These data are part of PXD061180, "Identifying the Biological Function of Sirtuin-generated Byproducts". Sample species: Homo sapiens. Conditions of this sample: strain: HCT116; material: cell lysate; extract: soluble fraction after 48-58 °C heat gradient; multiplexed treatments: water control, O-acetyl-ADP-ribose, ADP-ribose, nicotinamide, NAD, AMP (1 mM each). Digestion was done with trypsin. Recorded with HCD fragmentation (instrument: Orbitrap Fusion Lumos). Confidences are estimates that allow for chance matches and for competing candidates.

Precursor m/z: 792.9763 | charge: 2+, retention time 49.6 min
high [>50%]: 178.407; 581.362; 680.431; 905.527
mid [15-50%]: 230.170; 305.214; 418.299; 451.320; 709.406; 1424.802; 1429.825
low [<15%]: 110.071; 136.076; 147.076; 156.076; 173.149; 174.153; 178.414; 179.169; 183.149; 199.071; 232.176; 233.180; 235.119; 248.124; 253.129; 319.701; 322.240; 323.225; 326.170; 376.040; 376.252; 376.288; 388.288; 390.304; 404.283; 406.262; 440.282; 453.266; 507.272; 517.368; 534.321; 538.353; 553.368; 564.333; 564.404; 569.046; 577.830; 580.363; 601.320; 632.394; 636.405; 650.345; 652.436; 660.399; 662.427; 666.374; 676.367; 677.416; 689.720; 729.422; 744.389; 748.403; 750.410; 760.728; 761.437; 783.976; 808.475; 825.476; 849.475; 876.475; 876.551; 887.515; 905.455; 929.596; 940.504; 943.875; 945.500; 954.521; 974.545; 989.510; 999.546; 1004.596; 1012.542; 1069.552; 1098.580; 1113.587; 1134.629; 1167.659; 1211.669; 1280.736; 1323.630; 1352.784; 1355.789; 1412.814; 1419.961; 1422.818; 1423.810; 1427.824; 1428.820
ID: [TMTpro]-LYVPVEEK[TMTpro]
Chance of being right: 99%
Other candidates: none close
PTMs: a TMTpro tag on the N-terminus and a TMTpro tag on K8 | Molecular formula: C62[13C]14H123N11[15N]4O20 | Calculated monoisotopic mass: 1583.9420 Da | Explained intensity: 51% | Source protein: Rho guanine nucleotide exchange factor 10 (ARHGEF10, O15013) | Measured neutral mass: 1583.938 Da | Cleavage: one end was not made by the enzyme
Explained peaks:
451.320	y1
580.363	y2
709.406	y3
808.475	y4
905.527	y5
453.266	y5++
1004.596	y6
1167.659	y7
418.299	b1
581.362	b2
680.431	b3
876.551	b5
1134.629	b7
887.515	y5-H2O
662.427	b3-H2O
390.304	a1
553.368	a2
652.436	a3
783.976	p-H2O++
326.170	int. PVE
136.076	immonium Y
305.214	tag ion